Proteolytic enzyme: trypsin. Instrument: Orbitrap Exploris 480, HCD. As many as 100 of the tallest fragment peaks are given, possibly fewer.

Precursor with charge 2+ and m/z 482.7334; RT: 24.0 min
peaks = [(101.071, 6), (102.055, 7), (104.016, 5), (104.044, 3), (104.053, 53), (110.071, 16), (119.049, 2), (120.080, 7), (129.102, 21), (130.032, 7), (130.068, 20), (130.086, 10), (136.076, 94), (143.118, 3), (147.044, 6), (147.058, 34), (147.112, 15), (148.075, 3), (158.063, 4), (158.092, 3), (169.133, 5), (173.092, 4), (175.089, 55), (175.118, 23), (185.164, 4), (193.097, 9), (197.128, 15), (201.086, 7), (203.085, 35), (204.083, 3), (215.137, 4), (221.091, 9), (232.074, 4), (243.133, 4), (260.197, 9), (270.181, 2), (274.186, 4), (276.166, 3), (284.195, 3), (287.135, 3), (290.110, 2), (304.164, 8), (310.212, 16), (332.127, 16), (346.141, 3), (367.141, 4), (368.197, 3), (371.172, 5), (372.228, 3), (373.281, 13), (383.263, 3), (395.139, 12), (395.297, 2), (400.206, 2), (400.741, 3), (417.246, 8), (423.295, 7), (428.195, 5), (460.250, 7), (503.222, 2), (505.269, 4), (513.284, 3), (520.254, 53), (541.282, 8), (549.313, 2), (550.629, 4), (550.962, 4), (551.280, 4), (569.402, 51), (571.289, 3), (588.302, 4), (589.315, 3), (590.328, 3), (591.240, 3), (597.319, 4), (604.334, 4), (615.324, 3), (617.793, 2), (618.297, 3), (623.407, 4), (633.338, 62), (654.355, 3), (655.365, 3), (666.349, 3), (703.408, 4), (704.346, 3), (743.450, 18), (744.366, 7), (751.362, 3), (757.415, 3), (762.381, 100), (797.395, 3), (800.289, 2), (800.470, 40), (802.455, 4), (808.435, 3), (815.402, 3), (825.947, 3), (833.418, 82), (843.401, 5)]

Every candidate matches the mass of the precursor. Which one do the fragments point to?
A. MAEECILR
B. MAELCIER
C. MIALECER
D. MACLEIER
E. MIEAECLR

MAELCIER, listed as B. b and y ions that find a matching peak: 6 for A, 9 for B, 3 for C, 6 for D and 3 for E.

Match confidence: 99%
What each peak is: 102.055 (immonium E) | 104.053 (immonium M) | 158.092 (y1-NH3) | 173.092 (internal AE-CO) | 175.089 (a2) | 175.118 (y1) | 201.086 (internal AE) | 203.085 (b2) | 215.137 (internal EL-CO) | 243.133 (internal EL) | 287.135 (y2-NH3) | 304.164 (y2) | 332.127 (b3) | 346.141 (internal ELC) | 417.246 (y3) | 503.222 (y4-NH3) | 520.254 (y4) | 615.324 (y5-H2O) | 633.338 (y5) | 744.366 (y6-H2O) | 762.381 (y6) | 815.402 (y7-H2O) | 833.418 (y7)